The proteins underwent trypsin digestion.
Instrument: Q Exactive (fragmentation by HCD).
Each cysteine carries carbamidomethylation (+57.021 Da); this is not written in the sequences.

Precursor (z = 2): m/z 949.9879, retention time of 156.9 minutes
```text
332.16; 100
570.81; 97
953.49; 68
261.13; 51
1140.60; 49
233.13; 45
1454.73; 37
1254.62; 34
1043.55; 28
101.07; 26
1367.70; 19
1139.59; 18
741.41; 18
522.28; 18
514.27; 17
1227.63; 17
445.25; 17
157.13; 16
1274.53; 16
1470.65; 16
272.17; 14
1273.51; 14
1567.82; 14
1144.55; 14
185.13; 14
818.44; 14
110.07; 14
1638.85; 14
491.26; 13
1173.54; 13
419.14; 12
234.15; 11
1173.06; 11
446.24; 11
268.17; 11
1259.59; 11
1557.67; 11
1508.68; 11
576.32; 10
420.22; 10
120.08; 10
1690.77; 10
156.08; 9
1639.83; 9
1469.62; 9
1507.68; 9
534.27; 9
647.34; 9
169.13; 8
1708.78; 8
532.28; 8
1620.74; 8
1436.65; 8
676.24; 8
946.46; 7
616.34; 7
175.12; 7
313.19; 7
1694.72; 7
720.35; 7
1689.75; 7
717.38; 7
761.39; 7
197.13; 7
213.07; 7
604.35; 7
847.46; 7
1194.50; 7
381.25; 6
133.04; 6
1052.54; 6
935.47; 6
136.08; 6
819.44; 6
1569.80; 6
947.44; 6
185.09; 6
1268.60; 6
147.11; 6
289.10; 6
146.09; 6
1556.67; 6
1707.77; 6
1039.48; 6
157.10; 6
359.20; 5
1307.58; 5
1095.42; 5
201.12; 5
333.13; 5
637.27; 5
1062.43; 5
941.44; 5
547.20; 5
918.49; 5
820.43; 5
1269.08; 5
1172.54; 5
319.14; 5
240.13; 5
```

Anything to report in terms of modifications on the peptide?
Yes, it has oxidation on M1.

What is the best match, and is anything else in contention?
* M(+15.99)IALSIDSVPDHLAWSK (0.99)

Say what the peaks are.
H immonium at 110.07, y1 at 147.11, int(IA-CO) at 157.13, int(IA) at 185.13, b2-CH4SO at 197.13, int(LS) at 201.12, a2 at 233.13, y2 at 234.15, b2 at 261.13, b3-CH4SO at 268.17, b3 at 332.16, b4-CH4SO at 381.25, y3 at 420.22, b4 at 445.25, y4 at 491.26, b5-H2O at 514.27, b5 at 532.28, int(PDHLA) at 534.27, y5 at 604.35, int(PDHLAW) at 720.35, y6 at 741.41, y8-H2O at 935.47, y8 at 953.49, b10 at 1043.55, y9 at 1052.54, y10 at 1139.59, y11 at 1254.62, y12 at 1367.70, y13 at 1454.73, y14 at 1567.82, y15 at 1638.85

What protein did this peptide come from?
Peroxiredoxin-6 (PRDX6, Q5ZJF4, Gallus gallus), residues 67 to 83.

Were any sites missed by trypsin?
Zero missed sites.

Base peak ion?
m/z 332.16 = b3; the first 3 residues (MIA), charge 1+.

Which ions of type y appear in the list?
y1, y2, y3, y4, y5, y6, y8, y9, y10, y11, y12, y13, y14 and y15.